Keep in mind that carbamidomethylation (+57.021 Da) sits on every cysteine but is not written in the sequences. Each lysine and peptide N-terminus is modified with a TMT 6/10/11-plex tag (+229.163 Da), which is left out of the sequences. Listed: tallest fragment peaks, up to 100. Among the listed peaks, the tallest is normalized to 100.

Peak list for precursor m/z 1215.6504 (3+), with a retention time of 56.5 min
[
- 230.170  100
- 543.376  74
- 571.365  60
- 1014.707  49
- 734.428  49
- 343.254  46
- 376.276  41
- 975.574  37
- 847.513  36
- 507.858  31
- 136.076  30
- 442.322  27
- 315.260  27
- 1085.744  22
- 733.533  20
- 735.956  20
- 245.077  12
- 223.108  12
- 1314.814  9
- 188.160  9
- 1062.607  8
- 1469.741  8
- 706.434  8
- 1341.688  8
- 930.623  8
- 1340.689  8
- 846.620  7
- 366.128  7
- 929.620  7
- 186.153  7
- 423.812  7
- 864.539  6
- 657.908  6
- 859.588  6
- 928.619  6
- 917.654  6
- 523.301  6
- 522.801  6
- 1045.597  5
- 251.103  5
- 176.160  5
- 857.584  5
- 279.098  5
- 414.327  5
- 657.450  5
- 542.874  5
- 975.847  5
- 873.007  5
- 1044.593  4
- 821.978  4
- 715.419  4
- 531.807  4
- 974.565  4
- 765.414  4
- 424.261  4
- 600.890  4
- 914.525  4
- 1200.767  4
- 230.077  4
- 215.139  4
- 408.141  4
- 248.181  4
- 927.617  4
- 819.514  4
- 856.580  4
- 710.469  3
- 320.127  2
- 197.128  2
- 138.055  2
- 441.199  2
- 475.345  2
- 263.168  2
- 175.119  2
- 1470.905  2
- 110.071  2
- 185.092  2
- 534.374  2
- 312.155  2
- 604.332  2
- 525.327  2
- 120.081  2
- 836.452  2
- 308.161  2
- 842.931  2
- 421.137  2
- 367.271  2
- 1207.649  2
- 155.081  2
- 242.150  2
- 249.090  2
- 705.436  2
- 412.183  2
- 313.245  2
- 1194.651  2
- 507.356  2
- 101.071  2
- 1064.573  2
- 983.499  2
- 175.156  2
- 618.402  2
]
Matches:
  IVEYLQSYDEITAM[Oxidation]TGDGVNDAPALKK (99%)
Molecular formula: C153[13C]12H265N34[15N]3O52S | Precursor error: +0.8 ppm | Taxon: Mus musculus | Neutral mass: 3643.929 Da | Residues whose order the peaks leave open: Y8-D9, I11-T15, G16-D17, G18-V19
What each peak is: 376.276: y1, 733.533: y2, 367.271: y2 2+, 846.620: y3, 423.812: y3 2+, 917.654: y4, 1014.707: y5, 507.858: y5 2+, 1085.744: y6, 543.376: y6 2+, 1200.767: y7, 600.890: y7 2+, 1314.814: y8, 657.908: y8 2+, 1470.905: y10, 735.956: y10 2+, 821.978: y12 2+, 343.254: b1, 442.322: b2, 571.365: b3, 734.428: b4, 847.513: b5, 975.574: b6, 1062.607: b7, 1340.689: b9, 1469.741: b10, 1044.593: b7-H2O, 1207.649: b8-H2O, 315.260: a1, 414.327: a2, 706.434: a4, 819.514: a5, 197.128: internal IT-H2O, 215.139: internal IT, 223.108: internal SY-CO, 230.077: internal ND, 242.150: internal LQ, 245.077: internal DE, 249.090: internal M[Oxidation]T, 251.103: internal SY, 279.098: internal YD, 320.127: internal TAM[Oxidation], 366.128: internal SYD, 408.141: internal YDE, 421.137: internal M[Oxidation]TGD, 101.071: imm(Q), 136.076: imm(Y), 230.170: whole tag, 1045.597: b7-H2O iso1, 1341.688: b9 iso1

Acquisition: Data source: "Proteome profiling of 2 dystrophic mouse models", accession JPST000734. Organism(s): Mus musculus. Sample details: strain: C57BL/6 background; material: tibialis anterior muscle; health: mixed: healthy and Duchenne muscular dystrophy models; time: 16 weeks of age; multiplexed genotypes: wild type, mdx, mdx52 (3 mice each); fraction: IEF fraction 22. The peptides result from digestion with trypsin. Fragmentation: HCD; instrument: Q Exactive.